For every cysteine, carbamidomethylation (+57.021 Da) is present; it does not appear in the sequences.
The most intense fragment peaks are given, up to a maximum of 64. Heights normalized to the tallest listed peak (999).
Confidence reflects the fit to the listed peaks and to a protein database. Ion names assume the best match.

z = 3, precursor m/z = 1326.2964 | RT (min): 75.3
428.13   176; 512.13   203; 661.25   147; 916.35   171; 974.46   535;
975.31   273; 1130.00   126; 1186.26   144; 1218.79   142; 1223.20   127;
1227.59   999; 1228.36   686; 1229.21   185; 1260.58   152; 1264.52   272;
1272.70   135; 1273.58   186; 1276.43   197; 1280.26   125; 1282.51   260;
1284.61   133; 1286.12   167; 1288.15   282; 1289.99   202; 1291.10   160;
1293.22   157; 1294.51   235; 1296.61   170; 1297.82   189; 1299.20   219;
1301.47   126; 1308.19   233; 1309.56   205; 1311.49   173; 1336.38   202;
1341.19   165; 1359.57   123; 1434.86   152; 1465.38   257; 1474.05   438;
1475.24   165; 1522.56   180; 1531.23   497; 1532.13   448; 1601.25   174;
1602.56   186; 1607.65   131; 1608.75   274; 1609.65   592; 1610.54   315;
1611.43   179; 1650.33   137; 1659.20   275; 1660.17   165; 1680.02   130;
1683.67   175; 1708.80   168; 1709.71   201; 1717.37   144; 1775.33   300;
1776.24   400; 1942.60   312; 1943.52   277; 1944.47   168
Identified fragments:
1609.65  y29 2+
1531.23  y27 2+
1474.05  y26 2+
1775.33  b32 2+
1288.15  y35 3+
1659.20  y30 2+
1608.75  y15
1264.52  y34 3+
1465.38  y26-H2O 2+
428.13  y4
1683.67  b30 2+
916.35  b9
1296.61  b12
1708.80  y31 2+
1286.12  b23 2+
1341.19  y24 2+
661.25  b6
1186.26  y22-H2O 2+
Plausible peptides:
  DAPMFVVGVNEHEYKPDLDIVSN(deam)ASCTTNCLAPLAK | 50%
  DAPMFVVGVNEHEYKPDLDIVSNASCTTN(deam)CLAPLAK | 25%
  anything else | 25%
The site of the modification is ambiguous.
Precursor neutral mass: 3975.867 Da

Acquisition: Enzymatic digestion was performed using trypsin. Fragmented by CID. Low-resolution MS/MS; allow 0.5 m/z on fragment masses.